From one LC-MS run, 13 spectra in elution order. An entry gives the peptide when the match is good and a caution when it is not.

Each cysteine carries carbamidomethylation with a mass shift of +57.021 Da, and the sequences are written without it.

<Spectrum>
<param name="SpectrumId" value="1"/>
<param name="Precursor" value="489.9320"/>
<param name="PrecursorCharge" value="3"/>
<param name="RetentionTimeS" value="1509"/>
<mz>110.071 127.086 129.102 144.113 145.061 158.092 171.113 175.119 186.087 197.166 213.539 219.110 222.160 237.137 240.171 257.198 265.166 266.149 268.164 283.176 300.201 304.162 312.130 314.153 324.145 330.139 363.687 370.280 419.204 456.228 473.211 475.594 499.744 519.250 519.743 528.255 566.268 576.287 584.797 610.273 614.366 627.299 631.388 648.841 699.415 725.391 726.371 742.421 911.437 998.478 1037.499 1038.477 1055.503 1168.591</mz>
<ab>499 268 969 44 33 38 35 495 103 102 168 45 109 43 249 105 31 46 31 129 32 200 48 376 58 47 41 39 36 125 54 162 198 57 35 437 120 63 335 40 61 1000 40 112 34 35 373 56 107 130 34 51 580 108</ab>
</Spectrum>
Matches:
1. KK(carb)IGSGQVHWER 65%
2. K(carb)KIGSGQVHWER 10%
3. (carb)-KKIGSGQVHWER 10%
These differ only in where the modification sits.
Explained peaks, assuming the first:
627.299 y4
1055.503 y9
110.071 imm(H)
175.119 y1
528.255 y9(2+)
314.153 y4(2+)
726.371 y5
584.797 y10(2+)
304.162 y2
499.744 y8(2+)
998.478 y8
283.176 b2-17
456.228 y7(2+)
1168.591 y10
186.087 internal GQ
576.287 y10-17(2+)
614.366 b6
324.145 internal HW
519.250 y9-18(2+)
742.421 b7
473.211 y3-17
1038.477 y9-17
330.139 internal GSGQ
237.137 internal VH
363.687 y5(2+)
610.273 y4-17
158.092 y1-17
419.204 y6-17(2+)
519.743 y9-17(2+)
171.113 internal IG
725.391 b7-17
1037.499 y9-18
145.061 internal GS
300.201 b2

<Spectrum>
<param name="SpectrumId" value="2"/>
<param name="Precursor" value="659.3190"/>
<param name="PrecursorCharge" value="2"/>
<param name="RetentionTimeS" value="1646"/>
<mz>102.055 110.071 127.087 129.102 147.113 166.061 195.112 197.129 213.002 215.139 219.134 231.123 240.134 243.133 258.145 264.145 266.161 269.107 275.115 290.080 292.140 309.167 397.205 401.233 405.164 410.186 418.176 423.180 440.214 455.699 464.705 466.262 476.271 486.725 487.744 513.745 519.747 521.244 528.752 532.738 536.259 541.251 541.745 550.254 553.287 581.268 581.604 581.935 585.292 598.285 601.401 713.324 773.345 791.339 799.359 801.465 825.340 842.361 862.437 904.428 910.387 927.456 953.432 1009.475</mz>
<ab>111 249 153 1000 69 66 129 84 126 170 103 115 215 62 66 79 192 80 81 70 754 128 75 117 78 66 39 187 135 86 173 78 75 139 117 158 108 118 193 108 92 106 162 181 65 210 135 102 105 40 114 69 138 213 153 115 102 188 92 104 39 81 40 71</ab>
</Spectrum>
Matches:
1. K(carb)HMLCEKEIS 80%
2. (carb)-KHMLCEKEIS 5%
3. none of these 15%
These differ only in where the modification sits.
Protein match: C-type lectin domain-containing protein (DPMN_120868, A0A9D4GPR0)
Explained peaks, assuming the first:
292.140 b2-17
110.071 imm(H)
842.361 b6
423.180 b3-17
550.254 b8(2+)
541.745 b8-17(2+)
440.214 b3
309.167 b2
102.055 imm(E)
541.251 b8-18(2+)
219.134 y2
825.340 b6-17
536.259 b4-17
405.164 internal MLC
476.271 y4
1009.475 y8
713.324 b5
553.287 b4
598.285 b9-17(2+)
953.432 b7-17
418.176 internal CEK

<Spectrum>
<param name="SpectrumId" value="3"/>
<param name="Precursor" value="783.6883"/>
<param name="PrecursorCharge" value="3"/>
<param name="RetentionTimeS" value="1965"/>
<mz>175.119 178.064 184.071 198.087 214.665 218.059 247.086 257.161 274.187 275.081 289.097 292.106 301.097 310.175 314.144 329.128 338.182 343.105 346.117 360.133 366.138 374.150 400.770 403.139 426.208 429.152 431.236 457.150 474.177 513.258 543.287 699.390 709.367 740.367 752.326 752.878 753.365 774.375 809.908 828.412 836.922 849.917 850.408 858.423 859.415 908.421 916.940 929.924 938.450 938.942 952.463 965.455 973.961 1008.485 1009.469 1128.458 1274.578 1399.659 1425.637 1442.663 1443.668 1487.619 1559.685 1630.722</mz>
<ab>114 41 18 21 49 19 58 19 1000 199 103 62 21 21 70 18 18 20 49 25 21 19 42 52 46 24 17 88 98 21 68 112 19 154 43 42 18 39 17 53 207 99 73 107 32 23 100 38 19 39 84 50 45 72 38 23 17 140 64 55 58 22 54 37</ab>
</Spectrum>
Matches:
1. GGCQACPASTYK(carb)PNDRPGDVR 50%
2. none of these 50%
Explained peaks:
274.187 y2
275.081 b3
175.119 y1
699.390 y6
858.423 y15(2+)
289.097 internal CQ
849.917 y15-17(2+)
474.177 b5
457.150 b5-17
1008.485 y9-17
543.287 y5
247.086 a3
403.139 b4
965.455 y17-17(2+)
346.117 internal GCQ
426.208 internal DRPG
973.961 y17(2+)
774.375 y13(2+)
929.924 y16-17(2+)
360.133 internal CQA
513.258 y9(2+)
938.450 y16(2+)
257.161 y2-17
218.059 internal GC
329.128 internal ACP
809.908 y14(2+)

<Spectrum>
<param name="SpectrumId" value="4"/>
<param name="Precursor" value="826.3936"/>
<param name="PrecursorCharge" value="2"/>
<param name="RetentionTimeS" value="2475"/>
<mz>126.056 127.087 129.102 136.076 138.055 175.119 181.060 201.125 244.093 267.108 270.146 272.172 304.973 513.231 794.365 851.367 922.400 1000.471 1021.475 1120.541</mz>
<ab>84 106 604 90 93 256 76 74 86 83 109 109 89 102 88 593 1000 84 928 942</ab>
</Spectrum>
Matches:
1. AGDSSIVVAGGQESMSR isolated at M+1 90%
PTMs: none
Share of listed intensity explained: 71%
Protein match: Acetyl-CoA acetyltransferase (DPMN_042379, A0A9D4HYQ9)
Explained peaks:
922.400 y9
1120.541 y11
1021.475 y10
851.367 y8
175.119 y1
513.231 b6-18
244.093 b3
201.125 internal SI

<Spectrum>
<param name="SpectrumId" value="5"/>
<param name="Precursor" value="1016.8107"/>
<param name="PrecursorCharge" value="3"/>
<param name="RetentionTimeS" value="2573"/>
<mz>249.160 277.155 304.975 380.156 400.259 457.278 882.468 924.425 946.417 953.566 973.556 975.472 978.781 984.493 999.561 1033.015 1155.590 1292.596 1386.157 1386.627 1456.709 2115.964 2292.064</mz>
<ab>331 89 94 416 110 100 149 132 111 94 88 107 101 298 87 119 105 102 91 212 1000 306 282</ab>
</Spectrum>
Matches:
1. IYWSTESDDERTRHDCIPEAQGPGVK isolated at M+2 90%
PTMs: only the fixed ones
Share of listed intensity explained: 29%
Protein match: Maltase (DPMN_083432, A0A9D3Y8W0)
Explained peaks:
249.160 a2
882.468 y9
1033.015 y18(2+)
946.417 b15(2+)
400.259 y4
975.472 y17(2+)
1155.590 y11
1292.596 y23(2+)
457.278 y5
277.155 b2

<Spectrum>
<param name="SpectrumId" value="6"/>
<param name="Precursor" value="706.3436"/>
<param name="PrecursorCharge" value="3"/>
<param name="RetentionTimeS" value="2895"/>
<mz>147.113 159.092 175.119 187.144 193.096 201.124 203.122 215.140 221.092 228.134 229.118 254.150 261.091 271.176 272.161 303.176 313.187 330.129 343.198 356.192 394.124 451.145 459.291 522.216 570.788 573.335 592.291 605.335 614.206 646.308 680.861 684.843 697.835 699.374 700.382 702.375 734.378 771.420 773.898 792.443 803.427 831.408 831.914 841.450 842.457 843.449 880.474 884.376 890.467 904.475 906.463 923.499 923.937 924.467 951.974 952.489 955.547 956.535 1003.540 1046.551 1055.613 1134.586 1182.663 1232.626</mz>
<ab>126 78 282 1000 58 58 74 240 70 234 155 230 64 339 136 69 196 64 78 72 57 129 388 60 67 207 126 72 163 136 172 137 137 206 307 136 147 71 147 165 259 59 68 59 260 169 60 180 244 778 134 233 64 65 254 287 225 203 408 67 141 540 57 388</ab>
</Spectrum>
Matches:
1. VK(carb)YGYDDVMVTTENPSKK 70%
2. (carb)-VKYGYDDVMVTTENPSKK 20%
These differ only in where the modification sits.
Protein match: Vitellogenin domain-containing protein (DPMN_192633, A0A9D4BFA6)
Explained peaks, assuming the first:
904.475 y8
1134.586 y10
1003.540 y9
459.291 y4
271.176 b2
803.427 y7
254.150 b2-17
573.335 y5
313.187 internal PSK
884.376 b7
702.375 y6
451.145 internal GYDD
147.113 y1
923.937 y16(2+)
330.129 internal DDV
394.124 internal YDD

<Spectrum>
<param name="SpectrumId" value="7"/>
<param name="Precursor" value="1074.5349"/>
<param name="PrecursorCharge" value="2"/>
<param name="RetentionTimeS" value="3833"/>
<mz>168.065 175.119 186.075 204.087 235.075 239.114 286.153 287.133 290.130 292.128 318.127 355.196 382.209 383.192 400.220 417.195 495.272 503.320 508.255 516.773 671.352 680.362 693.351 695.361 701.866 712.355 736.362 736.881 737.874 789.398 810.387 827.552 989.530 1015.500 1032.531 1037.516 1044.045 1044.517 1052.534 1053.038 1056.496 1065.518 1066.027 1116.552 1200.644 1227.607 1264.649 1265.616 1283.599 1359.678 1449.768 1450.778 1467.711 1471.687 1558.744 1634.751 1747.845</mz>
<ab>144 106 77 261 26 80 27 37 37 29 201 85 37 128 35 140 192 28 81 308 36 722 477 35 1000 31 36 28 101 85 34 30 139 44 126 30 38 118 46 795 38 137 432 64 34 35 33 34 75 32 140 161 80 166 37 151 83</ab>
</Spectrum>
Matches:
1. QTGILYSTGSSLEDMNRFK isolated at M+1 90%
PTMs: none
Share of listed intensity explained: 18%
Protein match: Fascin (DPMN_023724, A0A9D4LMM8)
Explained peaks:
1066.027 p-17(2+) M+1
1471.687 y13
1634.751 y14
1065.518 p-17(2+)
383.192 b4-17
1747.845 y15
1283.599 y11
1052.534 y8
287.133 b3
382.209 b4-18
695.361 y5
400.220 b4
810.387 y6
1265.616 y11-18

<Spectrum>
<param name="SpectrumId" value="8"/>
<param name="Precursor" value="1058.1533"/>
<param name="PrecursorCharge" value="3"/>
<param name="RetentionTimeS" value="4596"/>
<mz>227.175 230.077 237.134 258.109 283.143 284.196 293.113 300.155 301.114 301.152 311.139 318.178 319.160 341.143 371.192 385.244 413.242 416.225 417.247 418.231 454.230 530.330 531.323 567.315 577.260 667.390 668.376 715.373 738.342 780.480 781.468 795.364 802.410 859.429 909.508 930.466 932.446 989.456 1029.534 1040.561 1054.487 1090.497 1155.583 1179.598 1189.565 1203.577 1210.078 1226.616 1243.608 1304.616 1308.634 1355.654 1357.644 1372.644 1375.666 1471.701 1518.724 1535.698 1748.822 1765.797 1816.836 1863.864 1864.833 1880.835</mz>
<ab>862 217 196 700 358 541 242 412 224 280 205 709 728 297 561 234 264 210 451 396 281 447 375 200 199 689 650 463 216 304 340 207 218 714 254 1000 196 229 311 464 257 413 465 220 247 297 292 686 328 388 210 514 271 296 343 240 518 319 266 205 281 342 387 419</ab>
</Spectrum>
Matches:
1. ILGEATM(ox)YADNIDTEYEADMELHLVNGK isolated at M+1 55%
2. ILGEATM(ox)YADN(deam)IDTEYEADMELHLVNGK 20%
3. none of these 25%
The 1 Da shift has two readings: isotope or deamidation.
Explained peaks, assuming the first:
227.175 b2
318.178 y3
258.109 internal GEA
667.390 y6
1226.616 y11
371.192 internal LGEA
284.196 b3
1518.724 y13
1355.654 y12
1155.583 y10
1040.561 y9
417.247 y4
530.330 y5
300.155 internal LGE
1863.864 y16
780.480 y7
301.152 y3-17
1748.822 y15
413.242 b4
909.508 y8
385.244 a4
301.114 internal ADN
1308.634 b12
567.315 b6-18

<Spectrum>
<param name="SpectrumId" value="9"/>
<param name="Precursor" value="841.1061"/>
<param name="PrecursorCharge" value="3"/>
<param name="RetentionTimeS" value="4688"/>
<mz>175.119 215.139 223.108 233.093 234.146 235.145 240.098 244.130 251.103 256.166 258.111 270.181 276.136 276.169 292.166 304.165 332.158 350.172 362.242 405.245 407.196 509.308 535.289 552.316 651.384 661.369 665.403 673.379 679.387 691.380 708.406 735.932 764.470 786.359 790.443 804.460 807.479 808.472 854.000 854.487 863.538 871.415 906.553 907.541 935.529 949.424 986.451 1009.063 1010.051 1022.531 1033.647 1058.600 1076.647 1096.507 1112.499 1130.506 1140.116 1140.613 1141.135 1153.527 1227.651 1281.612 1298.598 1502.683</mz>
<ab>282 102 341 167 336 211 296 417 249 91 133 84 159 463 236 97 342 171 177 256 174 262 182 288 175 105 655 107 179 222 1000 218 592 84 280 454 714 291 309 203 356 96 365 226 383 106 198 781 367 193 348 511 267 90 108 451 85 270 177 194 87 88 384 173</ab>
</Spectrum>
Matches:
1. YSVYKTEDSGPAFGLVVGVFK(carb)SK 90%
PTMs: carbamylation on K21
Share of listed intensity explained: 41%
Explained peaks:
708.406 y6
807.479 y7
1130.506 b10
1298.598 b12
906.553 y8
332.158 b3-18
223.108 a2
234.146 y2
552.316 y4
790.443 y7-17
1076.647 y10
405.245 y3
251.103 b2
691.380 y6-17
986.451 b8
535.289 y4-17
651.384 y5
1502.683 b14
350.172 b3
233.093 b2-18
276.136 internal AFG
1112.499 b10-18
304.165 internal GVF
871.415 b7
256.166 internal VVG
270.181 internal GLV

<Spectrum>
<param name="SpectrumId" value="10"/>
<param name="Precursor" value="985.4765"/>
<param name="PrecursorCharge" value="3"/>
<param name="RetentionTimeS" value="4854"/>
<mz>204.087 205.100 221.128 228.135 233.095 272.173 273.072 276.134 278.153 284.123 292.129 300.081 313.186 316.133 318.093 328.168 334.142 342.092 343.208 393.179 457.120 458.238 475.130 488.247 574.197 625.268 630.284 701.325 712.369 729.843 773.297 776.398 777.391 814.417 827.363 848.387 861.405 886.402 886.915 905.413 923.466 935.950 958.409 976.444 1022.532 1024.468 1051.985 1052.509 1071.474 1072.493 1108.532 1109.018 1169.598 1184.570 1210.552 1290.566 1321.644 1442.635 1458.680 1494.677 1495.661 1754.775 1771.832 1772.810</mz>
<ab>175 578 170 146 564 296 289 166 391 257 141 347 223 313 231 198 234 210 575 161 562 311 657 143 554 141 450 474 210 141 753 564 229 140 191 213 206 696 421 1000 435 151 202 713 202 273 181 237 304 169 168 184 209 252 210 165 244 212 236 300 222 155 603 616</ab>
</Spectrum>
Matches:
1. TMTFSGLLTMVPTDHHLLMTTTMDMK isolated at M+1 99%
PTMs: none
Share of listed intensity explained: 31%
Protein match: Vitellogenin domain-containing protein (DPMN_192633, A0A9D4BFA6)
Explained peaks:
886.402 y15(2+)
1771.832 y15
205.100 a2
233.095 b2
278.153 y2
316.133 b3-18
1071.474 y9
1184.570 y10
1321.644 y11
1458.680 y12
334.142 b3
958.409 y8
328.168 internal MVP
827.363 y7
1051.985 y18(2+)
1108.532 y19(2+)
393.179 y3
1754.775 y15-17
935.950 y16(2+)
292.129 internal FSG
625.268 b6
729.843 y12(2+)

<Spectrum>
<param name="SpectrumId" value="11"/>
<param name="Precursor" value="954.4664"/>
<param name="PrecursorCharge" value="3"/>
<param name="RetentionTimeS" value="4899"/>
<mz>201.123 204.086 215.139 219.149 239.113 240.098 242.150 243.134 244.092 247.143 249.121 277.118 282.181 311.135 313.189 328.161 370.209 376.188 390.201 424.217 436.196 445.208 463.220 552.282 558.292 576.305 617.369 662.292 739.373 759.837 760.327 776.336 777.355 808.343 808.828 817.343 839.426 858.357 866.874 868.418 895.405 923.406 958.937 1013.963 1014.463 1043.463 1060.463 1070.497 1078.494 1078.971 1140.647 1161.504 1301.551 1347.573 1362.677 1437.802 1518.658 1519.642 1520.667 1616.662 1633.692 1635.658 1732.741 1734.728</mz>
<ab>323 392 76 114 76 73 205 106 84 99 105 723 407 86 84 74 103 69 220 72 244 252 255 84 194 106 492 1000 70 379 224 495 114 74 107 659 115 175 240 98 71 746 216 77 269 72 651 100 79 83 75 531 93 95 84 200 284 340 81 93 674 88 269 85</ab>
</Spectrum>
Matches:
1. ISVFELQQALVN(deam)GNWTHFNPETCR 75%
2. ISVFELQQALVNGN(deam)WTHFNPETCR 20%
These differ only in where the modification sits.
Protein match: EF-hand domain-containing protein (DPMN_069916, A0A9D4BVA5)
Explained peaks, assuming the first:
662.292 y5
923.406 y7
277.118 internal FE
1633.692 y13
817.343 y13(2+)
1060.463 y8
1161.504 y9
776.336 y6
282.181 b3-18
759.837 y12(2+)
201.123 b2
1518.658 y12
1014.463 y17-17(2+)
1732.741 y14
463.220 internal SVFE
436.196 y3
866.874 y14(2+)
390.201 internal FEL
958.937 y16(2+)
242.150 internal LQ
558.292 b5-18
858.357 y14-17(2+)
219.149 internal VF-28
808.828 y13-17(2+)
576.305 b5
243.134 internal EL
249.121 internal FE-28
370.209 internal LQQ
247.143 internal VF
1347.573 y10
1616.662 y13-17
313.189 internal QAL
1078.494 y18-17(2+)
1013.963 y17-18(2+)
239.113 internal TH
215.139 internal EL-28
808.343 y13-18(2+)
328.161 internal QQA
376.188 internal VFE

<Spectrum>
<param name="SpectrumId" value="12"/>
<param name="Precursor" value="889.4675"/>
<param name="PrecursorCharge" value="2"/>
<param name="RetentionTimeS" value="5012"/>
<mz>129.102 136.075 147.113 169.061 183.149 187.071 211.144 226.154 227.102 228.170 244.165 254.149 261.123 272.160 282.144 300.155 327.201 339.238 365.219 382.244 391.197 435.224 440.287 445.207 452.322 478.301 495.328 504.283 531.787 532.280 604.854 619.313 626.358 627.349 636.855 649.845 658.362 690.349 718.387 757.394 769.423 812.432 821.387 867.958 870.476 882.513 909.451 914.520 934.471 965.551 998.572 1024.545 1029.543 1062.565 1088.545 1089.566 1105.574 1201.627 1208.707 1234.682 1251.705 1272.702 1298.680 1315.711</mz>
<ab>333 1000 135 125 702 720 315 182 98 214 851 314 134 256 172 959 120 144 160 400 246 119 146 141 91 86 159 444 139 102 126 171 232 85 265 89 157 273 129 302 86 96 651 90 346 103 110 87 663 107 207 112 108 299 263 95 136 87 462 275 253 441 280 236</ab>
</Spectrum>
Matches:
1. EGIYPIK(carb)IMADLM(ox)PK 90%
PTMs: carbamylation on K7 and oxidation on M13
Share of listed intensity explained: 71%
Protein match: Uncharacterized protein (DPMN_108189, A0A9D4QKP6)
Explained peaks:
136.075 imm(Y)
300.155 b3
244.165 y2
187.071 b2
183.149 internal PI-28
934.471 y8
821.387 y7
504.283 y4
382.244 internal PIK(carb)
870.476 y8-64
129.102 y1-18
211.144 internal PI
757.394 y7-64
1298.680 y11-17
690.349 y6
1088.545 y9-17
272.160 a3
1251.705 y11-64
391.197 y3
1315.711 y11
626.358 y11-64(2+)
226.154 y2-18
282.144 b3-18
619.313 y5
495.328 internal PIK(carb)I
658.362 y11(2+)
440.287 y4-64
445.207 b4-18
1105.574 y9
147.113 y1
261.123 internal YP
169.061 b2-18
327.201 y3-64
649.845 y11-17(2+)
1201.627 y10-17

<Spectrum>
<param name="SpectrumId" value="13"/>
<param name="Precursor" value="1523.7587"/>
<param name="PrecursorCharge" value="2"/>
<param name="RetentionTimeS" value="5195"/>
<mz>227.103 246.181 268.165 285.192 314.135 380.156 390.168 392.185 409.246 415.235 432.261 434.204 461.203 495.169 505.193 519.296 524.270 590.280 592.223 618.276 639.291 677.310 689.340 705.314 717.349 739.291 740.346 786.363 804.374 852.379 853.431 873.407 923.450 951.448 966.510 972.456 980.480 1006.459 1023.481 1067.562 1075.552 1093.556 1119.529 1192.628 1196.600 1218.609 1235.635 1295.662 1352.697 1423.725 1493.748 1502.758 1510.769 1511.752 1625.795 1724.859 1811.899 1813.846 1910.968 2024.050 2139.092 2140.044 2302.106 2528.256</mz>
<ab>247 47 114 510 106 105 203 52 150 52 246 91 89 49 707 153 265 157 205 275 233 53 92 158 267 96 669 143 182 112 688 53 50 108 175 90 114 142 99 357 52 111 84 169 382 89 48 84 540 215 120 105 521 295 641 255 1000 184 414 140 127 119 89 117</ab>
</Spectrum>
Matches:
1. LK(carb)FSPEYDIVSVDSAGVETIITDDYVK 90%
PTMs: carbamylation on K2
Share of listed intensity explained: 79%
Protein match: Uncharacterized protein (DPMN_108715, A0A9D4K9F4)
Explained peaks:
1811.899 y17
505.193 internal PEYD
853.431 y7
740.346 y6
1625.795 y15
1352.697 y12
1510.769 y14
285.192 b2
1910.968 y18
1196.600 y10
1067.562 y9
618.276 internal PEYDI
717.349 internal PEYDIV
524.270 y4
1724.859 y16
227.103 internal PE
432.261 b3
639.291 y5
1423.725 y13
390.168 internal PEY
966.510 y8
519.296 b4
409.246 y3
1006.459 b8-17
2024.050 y19
2139.092 y20
1493.748 y14-17
2528.256 y23
268.165 b2-17
314.135 internal SPE
1023.481 b8
1218.609 b10-17
2302.106 y21
461.203 internal FSPE
1119.529 b9-17
1295.662 y11
415.235 b3-17
392.185 internal YDI
495.169 internal TDDY
1235.635 b10
246.181 y2

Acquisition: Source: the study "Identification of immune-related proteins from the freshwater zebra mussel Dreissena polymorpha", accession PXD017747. Sample source (organism): Dreissena polymorpha. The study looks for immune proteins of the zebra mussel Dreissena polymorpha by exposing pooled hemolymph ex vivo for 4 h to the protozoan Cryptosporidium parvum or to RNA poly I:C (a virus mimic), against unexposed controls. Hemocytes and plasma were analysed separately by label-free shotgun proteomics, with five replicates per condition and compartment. Hemolymph centrifuged into hemocytes (Tri-reagent extraction) and plasma (acetone precipitation); short SDS-PAGE migration, single band, trypsin digestion; nanoLC C18 90 min gradient, Q Exactive HF data-dependent Top20, spectral counting. The protease here was trypsin. Run on Q Exactive HF.